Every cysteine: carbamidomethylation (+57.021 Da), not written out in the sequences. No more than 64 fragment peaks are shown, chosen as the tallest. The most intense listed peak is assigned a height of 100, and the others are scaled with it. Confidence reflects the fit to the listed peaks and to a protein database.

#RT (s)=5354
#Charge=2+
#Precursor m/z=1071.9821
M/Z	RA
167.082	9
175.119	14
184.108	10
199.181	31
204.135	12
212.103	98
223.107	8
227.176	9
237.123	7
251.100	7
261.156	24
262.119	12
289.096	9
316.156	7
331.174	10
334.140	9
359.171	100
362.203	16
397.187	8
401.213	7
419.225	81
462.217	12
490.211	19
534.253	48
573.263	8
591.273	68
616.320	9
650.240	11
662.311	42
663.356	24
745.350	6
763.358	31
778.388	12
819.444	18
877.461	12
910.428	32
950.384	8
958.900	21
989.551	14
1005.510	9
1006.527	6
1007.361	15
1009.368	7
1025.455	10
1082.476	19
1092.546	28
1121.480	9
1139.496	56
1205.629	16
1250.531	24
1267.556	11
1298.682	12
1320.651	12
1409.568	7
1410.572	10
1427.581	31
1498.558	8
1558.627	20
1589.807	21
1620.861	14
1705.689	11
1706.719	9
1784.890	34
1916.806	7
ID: IIPNFMCQGGDFTAGN[Deamidated]GTGGK
Estimated probability: 99%
PTMs: deamidation on N16 | Molecular formula: C91H139N25O31S2 | Monoisotopic mass: 2141.9510 Da | Precursor error: -0.6 ppm | Intensity explained: 72% | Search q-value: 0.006 | Residues whose order the peaks leave open: P3-N4, G20-K21
Labelled peaks: {"184.108": "PN-CO internal", "199.181": "a2+", "204.135": "y2+", "212.103": "PN internal", "227.176": "b2+", "261.156": "y3+", "262.119": "NF internal", "289.096": "CQ internal", "359.171": "PNF internal", "362.203": "y4+", "401.213": "y5-H2O+", "419.225": "y5+", "490.211": "PNFM internal", "534.253": "y6+", "573.263": "y7-H2O+", "591.273": "y7+", "650.240": "PNFMC internal", "662.311": "y8+", "745.350": "y9-H2O+", "763.358": "y9+", "910.428": "y10+", "950.384": "y19-NH3++", "958.900": "y19++", "1025.455": "y11+", "1082.476": "y12+", "1121.480": "y13-H2O+", "1139.496": "y13+", "1250.531": "y14-NH3+", "1267.556": "y14+", "1409.568": "y15-H2O+", "1410.572": "y15-NH3+", "1427.581": "y15+", "1558.627": "y16+", "1705.689": "y17+", "1706.719": "b16-H2O+", "1916.806": "y19+"}

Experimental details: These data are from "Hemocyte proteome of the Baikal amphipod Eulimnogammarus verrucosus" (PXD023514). The sample: organism: Eulimnogammarus verrucosus; material: hemocytes. Enzyme: trypsin. Spectra were acquired on Q Exactive.